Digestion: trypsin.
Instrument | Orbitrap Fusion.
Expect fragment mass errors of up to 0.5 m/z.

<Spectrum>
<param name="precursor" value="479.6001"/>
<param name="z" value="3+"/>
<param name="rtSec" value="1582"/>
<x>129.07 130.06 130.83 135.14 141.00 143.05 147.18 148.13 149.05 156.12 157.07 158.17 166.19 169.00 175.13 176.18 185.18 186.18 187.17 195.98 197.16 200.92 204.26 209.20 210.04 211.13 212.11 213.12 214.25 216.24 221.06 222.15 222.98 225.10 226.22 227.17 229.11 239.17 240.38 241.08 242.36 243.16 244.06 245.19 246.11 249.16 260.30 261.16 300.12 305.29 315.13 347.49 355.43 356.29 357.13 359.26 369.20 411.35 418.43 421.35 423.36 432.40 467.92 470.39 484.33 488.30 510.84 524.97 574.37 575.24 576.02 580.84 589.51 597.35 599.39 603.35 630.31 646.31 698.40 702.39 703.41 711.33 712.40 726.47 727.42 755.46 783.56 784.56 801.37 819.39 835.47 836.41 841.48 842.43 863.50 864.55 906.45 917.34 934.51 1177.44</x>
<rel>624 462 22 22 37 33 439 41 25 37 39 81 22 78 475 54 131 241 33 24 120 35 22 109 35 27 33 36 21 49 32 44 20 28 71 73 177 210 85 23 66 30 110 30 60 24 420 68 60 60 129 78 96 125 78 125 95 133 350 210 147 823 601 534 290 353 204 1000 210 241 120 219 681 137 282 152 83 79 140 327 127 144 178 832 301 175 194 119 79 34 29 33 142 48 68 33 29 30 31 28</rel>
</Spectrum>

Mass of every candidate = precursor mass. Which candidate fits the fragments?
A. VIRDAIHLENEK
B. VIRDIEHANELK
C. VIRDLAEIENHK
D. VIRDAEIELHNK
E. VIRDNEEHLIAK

Answer: B (VIRDIEHANELK).

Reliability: 0.99
Ion assignments:
y1-H2O	129.07
y1	147.18
a2 or b3^2	185.18
b2	213.12
y2	260.30
y6^2	356.29
b3	369.20
b7-H2O^2	423.36
b7^2	432.40
b8^2	467.92
b4	484.33
b9^2	524.97
y5	574.37
b10^2	589.51
b5	597.35
y6	711.33
b6	726.47
b6 isotope	727.42
b7	863.50
b7 isotope	864.55
b8	934.51